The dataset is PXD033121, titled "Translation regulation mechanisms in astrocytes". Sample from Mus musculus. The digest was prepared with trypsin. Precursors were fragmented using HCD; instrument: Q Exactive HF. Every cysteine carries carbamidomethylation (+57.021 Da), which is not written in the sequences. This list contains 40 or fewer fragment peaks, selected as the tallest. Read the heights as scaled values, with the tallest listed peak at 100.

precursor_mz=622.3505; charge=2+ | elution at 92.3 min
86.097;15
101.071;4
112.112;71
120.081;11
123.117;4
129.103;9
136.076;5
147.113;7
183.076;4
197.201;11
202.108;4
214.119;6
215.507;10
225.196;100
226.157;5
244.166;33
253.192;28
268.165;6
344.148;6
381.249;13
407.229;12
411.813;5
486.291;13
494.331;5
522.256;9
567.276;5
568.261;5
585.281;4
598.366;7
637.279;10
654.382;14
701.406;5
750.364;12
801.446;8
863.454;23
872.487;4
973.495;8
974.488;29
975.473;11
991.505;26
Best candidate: (+26)-IIQLLDDYPK
ID confidence: 80%
Next best: n/a
Observed mass: 1242.686 Da
Fragment assignments: y1 at 147.113; y2 at 244.166; y3 at 407.229; y4 at 522.256; y5 at 637.279; y6 at 750.364; y7 at 863.454; y8 at 991.505; b2 at 253.192; b3 at 381.249; b4 at 494.331; y1-18 at 129.103; y2-18 at 226.157; y8-18 at 973.495; y8-17 at 974.488; a1 at 112.112; a2 at 225.196; int. LDD at 344.148; immonium L/I at 86.097; immonium Q at 101.071; immonium Y at 136.076